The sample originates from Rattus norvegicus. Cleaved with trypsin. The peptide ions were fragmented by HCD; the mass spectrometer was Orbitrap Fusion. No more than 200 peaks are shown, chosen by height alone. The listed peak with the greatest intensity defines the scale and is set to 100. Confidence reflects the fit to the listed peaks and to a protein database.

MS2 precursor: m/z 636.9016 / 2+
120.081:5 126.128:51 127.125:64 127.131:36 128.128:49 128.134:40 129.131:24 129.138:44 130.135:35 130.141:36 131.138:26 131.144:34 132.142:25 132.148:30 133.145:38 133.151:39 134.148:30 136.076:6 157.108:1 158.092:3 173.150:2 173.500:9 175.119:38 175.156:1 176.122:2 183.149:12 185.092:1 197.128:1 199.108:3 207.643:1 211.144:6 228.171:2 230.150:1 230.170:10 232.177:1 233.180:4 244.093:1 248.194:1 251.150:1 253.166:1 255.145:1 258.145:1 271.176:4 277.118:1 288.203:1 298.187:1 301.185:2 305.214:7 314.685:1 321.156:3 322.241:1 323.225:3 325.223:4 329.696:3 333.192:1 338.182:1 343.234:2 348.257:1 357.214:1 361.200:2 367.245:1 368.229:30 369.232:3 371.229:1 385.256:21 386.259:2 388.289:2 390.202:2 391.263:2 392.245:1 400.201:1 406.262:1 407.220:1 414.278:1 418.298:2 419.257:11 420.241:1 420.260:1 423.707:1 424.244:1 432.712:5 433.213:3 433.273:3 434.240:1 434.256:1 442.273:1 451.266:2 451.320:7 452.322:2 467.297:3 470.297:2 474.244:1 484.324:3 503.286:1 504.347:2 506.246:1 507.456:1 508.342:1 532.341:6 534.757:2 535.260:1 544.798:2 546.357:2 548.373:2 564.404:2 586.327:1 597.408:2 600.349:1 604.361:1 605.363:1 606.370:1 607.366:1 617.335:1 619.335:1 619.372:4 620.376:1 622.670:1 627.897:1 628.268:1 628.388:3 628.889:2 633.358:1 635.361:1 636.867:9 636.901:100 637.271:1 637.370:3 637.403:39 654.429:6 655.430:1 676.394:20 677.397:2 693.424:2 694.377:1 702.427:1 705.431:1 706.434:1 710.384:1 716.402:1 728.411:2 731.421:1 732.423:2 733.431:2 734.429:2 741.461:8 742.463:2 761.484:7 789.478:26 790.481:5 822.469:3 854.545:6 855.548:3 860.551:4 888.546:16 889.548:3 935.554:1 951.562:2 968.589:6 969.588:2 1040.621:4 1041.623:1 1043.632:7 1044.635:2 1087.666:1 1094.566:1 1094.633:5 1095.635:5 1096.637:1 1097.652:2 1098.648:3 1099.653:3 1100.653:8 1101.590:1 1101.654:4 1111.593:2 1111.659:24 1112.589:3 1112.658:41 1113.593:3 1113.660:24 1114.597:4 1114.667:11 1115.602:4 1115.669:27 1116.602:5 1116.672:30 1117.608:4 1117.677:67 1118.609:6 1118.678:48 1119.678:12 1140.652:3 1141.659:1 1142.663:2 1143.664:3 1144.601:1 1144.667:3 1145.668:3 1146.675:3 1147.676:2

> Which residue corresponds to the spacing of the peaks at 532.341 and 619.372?
The difference is 87.031, which corresponds to serine (S), residue mass 87.032.

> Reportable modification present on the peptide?
Yes. Modification entry: a TMTpro tag on the N-terminus.

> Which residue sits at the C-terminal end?
Arginine (R).

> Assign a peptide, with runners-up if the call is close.
#1 [TMTpro]-NLSGLVPIR (0.99)

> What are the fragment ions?
175.12 = y1, 288.20 = y2, 385.26 = y3, 484.32 = y4, 597.41 = y5, 654.43 = y6, 741.46 = y7, 854.55 = y8, 419.26 = b1, 532.34 = b2, 619.37 = b3, 676.39 = b4, 789.48 = b5, 888.55 = b6, 157.11 = y1-18, 158.09 = y1-17, 271.18 = y2-17, 367.25 = y3-18, 368.23 = y3-17, 467.30 = y4-17, 391.26 = a1, 504.35 = a2, 761.48 = a5, 860.55 = a6, 627.90 = parent-18^2, 628.39 = parent-17^2, 636.90 = parent^2, 258.15 = int LSG, 357.21 = int SGLV, 371.23 = int LSGL, 305.21 = whole tag, 126.13 = reporter ion, 127.13 = reporter ion, 127.13 = reporter ion, 128.13 = reporter ion, 128.13 = reporter ion, 129.13 = reporter ion, 129.14 = reporter ion, 130.14 = reporter ion, 130.14 = reporter ion, 131.14 = reporter ion, 131.14 = reporter ion, 132.14 = reporter ion, 132.15 = reporter ion, 133.15 = reporter ion, 133.15 = reporter ion, 134.15 = reporter ion, 176.12 = y1 isotope, 369.23 = y3-17 isotope, 386.26 = y3 isotope, 420.26 = b1 isotope, 620.38 = b3 isotope, 628.89 = parent-17^2 isotope, 637.40 = parent^2 isotope, 655.43 = y6 isotope, 677.40 = b4 isotope, 742.46 = y7 isotope, 790.48 = b5 isotope, 855.55 = y8 isotope, 889.55 = b6 isotope

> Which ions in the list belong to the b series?
b1, b2, b3, b4, b5 and b6.